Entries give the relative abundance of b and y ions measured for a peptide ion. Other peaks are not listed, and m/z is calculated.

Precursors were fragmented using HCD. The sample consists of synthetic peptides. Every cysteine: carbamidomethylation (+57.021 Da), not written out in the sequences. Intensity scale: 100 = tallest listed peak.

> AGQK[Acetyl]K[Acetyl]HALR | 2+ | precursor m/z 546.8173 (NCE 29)
129.0659[12] [b2]  175.1190[41] [y1]  257.1244[14] [b3]
288.2030[27] [y2]  299.1714[4] [b5 2+]  359.2401[58] [y3]
418.7587[26] [y6 2+]  427.2299[29] [b4]  482.7880[32] [y7 2+]
496.2990[100] [y4]  511.2987[89] [y8 2+]  597.3355[15] [b5]
666.4045[77] [y5]  734.3944[22] [b6]  805.4315[22] [b7]
836.5101[50] [y6]  918.5156[19] [b8]

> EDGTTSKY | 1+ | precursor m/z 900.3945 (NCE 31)
310.1761[100] [y2]  397.2082[78] [y3]  403.1460[18] [b4]
498.2558[72] [y4]  591.2256[17] [b6]  599.3035[12] [y5]
656.3250[74] [y6]  719.3206[22] [b7]  771.3519[18] [y7]

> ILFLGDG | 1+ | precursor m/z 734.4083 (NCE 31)
191.0663[9] [y2]  227.1754[100] [b2]  248.0877[9] [y3]
361.1718[23] [y4]  374.2438[72] [b3]  487.3279[3] [b4]
508.2402[12] [y5]  621.3243[2] [y6]  659.3763[2] [b6]

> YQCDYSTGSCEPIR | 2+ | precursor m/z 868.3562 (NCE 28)
175.1190[23] [y1]  292.1292[88] [b2]  385.2558[34] [y3]
452.1598[19] [b3]  514.2984[13] [y4]  567.1868[15] [b4]
674.3290[14] [y5]  722.7952[15] [y12 2+]  761.3610[23] [y6]
818.3825[59] [y7]  919.4302[56] [y8]  1006.4622[100] [y9]
1169.5255[44] [y10]  1284.5525[43] [y11]  1444.5831[96] [y12]

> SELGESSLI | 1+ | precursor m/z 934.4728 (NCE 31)
132.1019[3] [y1]  217.0819[100] [b2]  245.1860[15] [y2]
330.1660[47] [b3]  332.2180[3] [y3]  387.1874[66] [b4]
516.2300[48] [b5]  603.2620[15] [b6]  605.3141[2] [y6]
690.2941[13] [b7]  718.3981[6] [y7]  803.3781[7] [b8]